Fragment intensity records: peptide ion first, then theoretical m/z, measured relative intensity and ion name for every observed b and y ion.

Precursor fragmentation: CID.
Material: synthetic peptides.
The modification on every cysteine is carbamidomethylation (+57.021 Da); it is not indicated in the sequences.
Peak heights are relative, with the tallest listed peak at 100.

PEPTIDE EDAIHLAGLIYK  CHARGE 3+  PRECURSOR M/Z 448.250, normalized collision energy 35
  147.1128|3 y1
  212.1337|6 y3++
  245.0768|2 b2
  268.6758|9 y4++
  283.6321|1 b5++
  297.1865|28 y5++
  310.1761|16 y2
  316.1139|1 b3
  332.7050|5 y6++
  340.1741|1 b6++
  375.6927|4 b7++
  389.2471|2 y7++
  404.2034|3 b8++
  423.2602|49 y3
  429.1980|1 b4
  457.7766|68 y8++
  460.7455|1 b9++
  514.3186|29 y9++
  517.2875|1 b10++
  536.3442|7 y4
  549.8372|28 y10++
  566.2569|1 b5
  593.3657|100 y5
  598.8192|2 b11++
  607.3506|3 y11++
  664.4028|5 y6
  679.3409|1 b6
  750.3781|1 b7
  777.4869|1 y7
  807.3995|1 b8
  914.5458|1 y8
  1033.5676|1 b10

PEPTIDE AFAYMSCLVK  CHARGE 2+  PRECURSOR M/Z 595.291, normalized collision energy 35
  219.1128|33 b2
  246.1812|10 y2
  290.1499|24 b3
  359.2653|6 y3
  369.1879|2 y6++
  450.7195|2 y7++
  453.2133|23 b4
  486.2381|24 y8++
  519.2960|40 y4
  559.7723|5 y9++
  584.2537|38 b5
  606.3279|68 y5
  671.2858|22 b6
  737.3685|68 y6
  831.3164|6 b7
  900.4318|57 y7
  944.4005|15 b8
  971.4689|100 y8
  1043.4689|50 b9

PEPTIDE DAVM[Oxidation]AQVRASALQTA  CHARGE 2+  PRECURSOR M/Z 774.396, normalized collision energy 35
  286.1397|1 b3
  319.1612|12 y3
  409.2299|1 y8++
  432.2453|9 y4
  433.1751|4 b4
  444.2238|1 b8++
  479.7424|1 b9++
  503.2824|6 y5
  504.2122|5 b5
  523.2584|2 b10++
  558.7770|7 b11++
  590.3144|4 y6
  615.3190|19 b12++
  632.2708|11 b6
  661.3515|6 y7
  679.3483|57 b13++
  681.3639|8 y13++
  729.8721|100 b14++
  731.3392|25 b7
  817.4526|20 y8
  887.4404|11 b8
  916.5211|8 y9
  958.4775|14 b9
  1044.5796|5 y10
  1045.5095|30 b10
  1115.6167|5 y11
  1116.5466|45 b11
  1229.6307|62 b12
  1262.6521|2 y12
  1357.6892|4 b13
  1361.7206|1 y13

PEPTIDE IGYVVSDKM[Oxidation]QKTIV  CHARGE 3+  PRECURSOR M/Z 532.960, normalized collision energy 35
  171.1128|6 b2
  231.1703|1 y2
  294.6894|1 y5++
  332.2180|1 y3
  334.1761|14 b3
  368.2071|2 y6++
  432.2546|6 y7++
  433.2445|14 b4
  460.3130|3 y4
  489.7681|7 y8++
  505.2548|3 b9++
  533.2841|1 y9++
  569.2841|2 b10++
  582.8183|63 y10++
  588.3715|2 y5
  619.3450|1 b6
  632.3525|47 y11++
  633.3315|46 b11++
  683.8554|14 b12++
  713.8842|75 y12++
  734.3719|4 b7
  735.4069|3 y6
  740.3974|32 b13++
  742.3949|100 y13++
  862.4669|2 b8
  863.5019|2 y7
  978.5289|1 y8
  1009.5023|1 b9
  1065.5609|1 y9
  1137.5609|1 b10
  1164.6293|1 y10
  1265.6559|1 b11
  1366.7035|1 b12

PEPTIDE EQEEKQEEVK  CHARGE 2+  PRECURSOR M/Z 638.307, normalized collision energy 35
  246.1812|73 y2
  375.2238|9 y3
  380.7136|22 y6++
  387.1510|25 b3
  451.1985|26 b7++
  516.1936|23 b4
  565.2540|50 b9++
  573.7855|80 y9++
  632.3250|4 y5
  644.2886|10 b5
  760.4199|100 y6
  772.3472|12 b6
  889.4625|48 y7
  901.3898|38 b7
  1018.5051|27 y8
  1030.4324|43 b8
  1129.5007|28 b9
  1146.5637|8 y9

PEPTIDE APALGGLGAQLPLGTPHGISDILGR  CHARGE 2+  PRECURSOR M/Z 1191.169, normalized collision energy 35
  345.2245|1 y3
  353.2183|1 b4
  410.2398|2 b5
  458.3085|17 y4
  467.2613|3 b6
  573.3355|4 y5
  580.3453|8 b7
  611.8306|1 y12++
  637.3668|5 b8
  660.3675|14 y6
  668.3726|3 y13++
  708.4039|6 b9
  716.8990|1 y14++
  773.4410|5 y15++
  773.4516|5 y7
  776.4357|1 b17++
  830.4730|23 y8
  836.4625|16 b10
  837.4703|10 y16++
  861.4885|6 b19++
  872.9888|1 y17++
  901.4996|7 y18++
  949.5466|29 b11
  962.5180|1 b21++
  967.5320|8 y9
  986.5524|11 y20++
  1015.0631|3 y21++
  1046.5994|5 b12
  1064.5847|70 y10
  1075.6021|8 b23++
  1155.6500|4 y24++
  1159.6833|14 b13
  1165.6324|10 y11
  1216.7048|2 b14
  1222.6538|24 y12
  1317.7526|9 b15
  1335.7379|5 y13
  1414.8053|8 b16
  1432.7906|100 y14
  1545.8748|17 y15
  1551.8641|7 b17
  1608.8856|3 b18
  1673.9333|6 y16
  1721.9697|5 b19
  1744.9705|3 y17
  1801.9919|7 y18
  1809.0017|1 b20
  1915.0759|1 y19
  1924.0287|3 b21
  1972.0974|1 y20

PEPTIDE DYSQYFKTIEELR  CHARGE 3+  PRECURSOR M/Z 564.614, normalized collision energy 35
  175.1190|5 y1
  209.1264|1 y3++
  273.6477|1 y4++
  279.0975|10 b2
  288.2030|8 y2
  330.1898|2 y5++
  366.1296|3 b3
  380.7136|2 y6++
  417.2456|8 y3
  444.7611|4 y7++
  494.1881|7 b4
  517.2349|12 b8++
  518.2953|15 y8++
  546.2882|100 y4
  573.7769|8 b9++
  599.8270|14 y9++
  638.2982|10 b10++
  657.2515|9 b5
  659.3723|9 y5
  663.8563|11 y10++
  702.8195|7 b11++
  707.3723|97 y11++
  759.3616|5 b12++
  760.4199|6 y6
  804.3199|5 b6
  888.5149|1 y7
  932.4149|2 b7
  1033.4625|4 b8
  1035.5834|1 y8
  1146.5466|1 b9
  1198.6466|1 y9
  1326.7052|1 y10

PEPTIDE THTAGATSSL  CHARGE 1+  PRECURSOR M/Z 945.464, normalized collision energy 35
  340.1616|12 b3
  407.2137|8 y4
  411.1987|14 b4
  468.2201|15 b5
  478.2508|4 y5
  535.2722|11 y6
  539.2573|73 b6
  606.3093|24 y7
  640.3049|83 b7
  707.3570|86 y8
  727.3369|97 b8
  814.3690|100 b9
  844.4159|16 y9